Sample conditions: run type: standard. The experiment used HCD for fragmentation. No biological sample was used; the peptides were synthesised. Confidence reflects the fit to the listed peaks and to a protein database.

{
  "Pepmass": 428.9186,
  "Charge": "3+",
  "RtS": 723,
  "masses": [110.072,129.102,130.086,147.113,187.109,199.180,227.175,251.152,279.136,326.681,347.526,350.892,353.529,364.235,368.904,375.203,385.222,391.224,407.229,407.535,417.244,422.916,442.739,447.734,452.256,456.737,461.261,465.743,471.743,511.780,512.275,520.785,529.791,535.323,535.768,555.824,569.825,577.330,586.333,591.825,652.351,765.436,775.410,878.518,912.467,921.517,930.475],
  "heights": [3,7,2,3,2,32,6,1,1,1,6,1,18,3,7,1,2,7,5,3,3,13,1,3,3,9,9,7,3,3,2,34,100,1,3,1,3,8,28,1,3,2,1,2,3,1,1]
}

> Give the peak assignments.
110.072 is imm H; 129.102 is y1-H2O+; 130.086 is y1-NH3+; 147.113 is y1+; 199.180 is a2+; 227.175 is b2+; 251.152 is internal IH; 353.529 is y8+++; 364.235 is b3+; 391.224 is y9+++; 407.229 is y3+; 422.916 is parent-H2O+++; 452.256 is y7-H2O++; 461.261 is y7++; 520.785 is y8-H2O++; 529.791 is y8++; 535.323 is y4+; 569.825 is b9++; 577.330 is y9-H2O++; 586.333 is y9++; 878.518 is b7+; 921.517 is y7+

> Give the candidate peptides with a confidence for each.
{"LIHTREKPYK": "almost certain"}